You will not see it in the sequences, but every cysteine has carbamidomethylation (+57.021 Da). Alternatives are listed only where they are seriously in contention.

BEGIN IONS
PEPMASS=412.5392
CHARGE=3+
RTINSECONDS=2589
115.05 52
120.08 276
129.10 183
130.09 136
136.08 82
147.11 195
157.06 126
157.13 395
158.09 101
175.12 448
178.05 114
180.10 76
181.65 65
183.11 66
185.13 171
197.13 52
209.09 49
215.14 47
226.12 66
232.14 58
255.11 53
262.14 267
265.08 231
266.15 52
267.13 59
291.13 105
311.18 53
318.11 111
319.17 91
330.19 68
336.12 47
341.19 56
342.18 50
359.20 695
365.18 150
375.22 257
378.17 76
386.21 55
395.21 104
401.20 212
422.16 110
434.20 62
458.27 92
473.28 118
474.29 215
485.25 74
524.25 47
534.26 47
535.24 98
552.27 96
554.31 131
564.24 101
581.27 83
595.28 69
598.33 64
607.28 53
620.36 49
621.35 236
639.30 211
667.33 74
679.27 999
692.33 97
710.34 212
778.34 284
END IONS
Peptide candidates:
- DREYDVVPSR - secure, 99%
Molecular formula: C52H82N16O19 | Monoisotopic mass: 1234.5942 Da | Precursor mass error: +1.3 ppm | Explained intensity: 34% | Cleavages seen: 5 of 9 | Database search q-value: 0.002 | Protein match: Probable conserved transmembrane protein (Rv0996, O05579) | Protein positions: 307-316
Peak labels: 679.27 = b5; 359.20 = y3; 175.12 = y1; 778.34 = b6; 564.24 = b4; 158.09 = y1-NH3; 458.27 = y4; 136.08 = Imm-Y; 180.10 = y3^2; 378.17 = int. YDV; 341.19 = y3-H2O; 255.11 = b2-NH3; 342.18 = y3-NH3

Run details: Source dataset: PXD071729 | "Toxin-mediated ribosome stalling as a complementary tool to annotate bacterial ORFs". This sample is of Mycobacterium tuberculosis H37Rv origin. Enzyme used for proteolysis: trypsin. Spectrometer: Orbitrap Eclipse.